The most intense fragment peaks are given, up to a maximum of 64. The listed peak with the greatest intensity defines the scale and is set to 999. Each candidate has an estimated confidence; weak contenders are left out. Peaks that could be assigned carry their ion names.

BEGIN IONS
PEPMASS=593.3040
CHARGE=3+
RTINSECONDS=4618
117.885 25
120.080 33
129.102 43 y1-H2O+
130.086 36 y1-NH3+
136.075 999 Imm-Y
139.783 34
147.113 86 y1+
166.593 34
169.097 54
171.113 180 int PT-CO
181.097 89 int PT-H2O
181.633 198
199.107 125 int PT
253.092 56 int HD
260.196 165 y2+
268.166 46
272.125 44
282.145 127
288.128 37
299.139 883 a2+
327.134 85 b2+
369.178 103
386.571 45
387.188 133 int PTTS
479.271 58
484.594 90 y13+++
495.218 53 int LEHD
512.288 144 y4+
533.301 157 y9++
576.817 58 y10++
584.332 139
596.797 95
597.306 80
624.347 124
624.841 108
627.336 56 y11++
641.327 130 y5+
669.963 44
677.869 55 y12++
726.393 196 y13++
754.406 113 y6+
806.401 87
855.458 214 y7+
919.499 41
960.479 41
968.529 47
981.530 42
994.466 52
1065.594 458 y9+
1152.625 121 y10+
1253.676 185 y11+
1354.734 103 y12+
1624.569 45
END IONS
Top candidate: YYPTTSPLTLEHDIK
Confidence: 0.99
Also possible: none close
Chemical formula: C82H124N18O26 | Error: -1.8 ppm | Explained intensity: 74% | Bonds covered: 11 of 14 | Measured neutral mass: 1776.890 Da | Residues the ladder does not order: P7-L8, H12-D13

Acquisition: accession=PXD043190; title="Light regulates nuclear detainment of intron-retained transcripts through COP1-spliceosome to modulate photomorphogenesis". Organism of origin: Arabidopsis thaliana. Digestion protease: trypsin. Instrument and fragmentation method: Orbitrap Fusion, HCD.